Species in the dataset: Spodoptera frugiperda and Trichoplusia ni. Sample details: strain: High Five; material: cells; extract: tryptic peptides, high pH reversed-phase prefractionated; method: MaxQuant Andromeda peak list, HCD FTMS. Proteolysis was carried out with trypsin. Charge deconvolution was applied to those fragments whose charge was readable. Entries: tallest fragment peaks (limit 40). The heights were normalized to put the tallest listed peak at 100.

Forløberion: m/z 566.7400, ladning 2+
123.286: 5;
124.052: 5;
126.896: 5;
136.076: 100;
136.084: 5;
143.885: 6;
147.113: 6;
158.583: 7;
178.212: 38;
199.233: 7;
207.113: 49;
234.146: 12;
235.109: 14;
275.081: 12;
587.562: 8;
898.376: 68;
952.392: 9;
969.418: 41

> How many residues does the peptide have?
Residues: 9.

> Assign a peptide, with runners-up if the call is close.
1. YANC(cam)NFESK, 99%

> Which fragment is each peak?
136.076: imm. Y, 147.113: y1+, 207.113: a2+, 234.146: y2+, 235.109: b2+, 275.081: int NC(cam), 898.376: y7+, 952.392: y8-NH3+, 969.418: y8+

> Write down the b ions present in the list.
b2.

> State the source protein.
Glutathione S-transferase theta-1-like (LOC113501724, A0A7E5WE58, Trichoplusia ni), residues 23 to 31.

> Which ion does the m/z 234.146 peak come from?
m/z 234.146 is assigned as y2+, that is, the last 2 residues (SK), charge 1+.

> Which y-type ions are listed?
y1, y2, y7 and y8.